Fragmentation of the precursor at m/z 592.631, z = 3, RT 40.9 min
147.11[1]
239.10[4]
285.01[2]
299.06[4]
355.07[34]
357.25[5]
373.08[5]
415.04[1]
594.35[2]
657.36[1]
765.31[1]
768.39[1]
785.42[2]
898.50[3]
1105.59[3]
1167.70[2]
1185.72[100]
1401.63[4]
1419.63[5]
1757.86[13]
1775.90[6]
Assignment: EDHVM[Oxidation]HLLQNADPLK
Posterior probability: 90%
Calculated monoisotopic mass: 1774.8672 Da
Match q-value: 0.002
Measured neutral mass: 1774.871 Da
Order taken from the database: E1-H6, N10-D12, P13-L14
Fragment matches: 147.11 = y1, 357.25 = y3, 657.36 = y6, 785.42 = y7, 898.50 = y8, 765.31 = b6, 1419.63 = b12, 768.39 = y7-17, 1401.63 = b12-18

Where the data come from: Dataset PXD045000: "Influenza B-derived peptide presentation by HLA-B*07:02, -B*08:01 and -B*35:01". Organism(s): Homo sapiens. Sample conditions: strain: C1R.B*07:02; material: B-lymphoblastoid cells; genotype: transfected with HLA-B*07:02; treatment: uninfected; extract: HLA class I peptides immunopurified with W6/32 antibody; fraction: pool 4. No protease step here; the peptides were measured undigested. Measured on Q Exactive.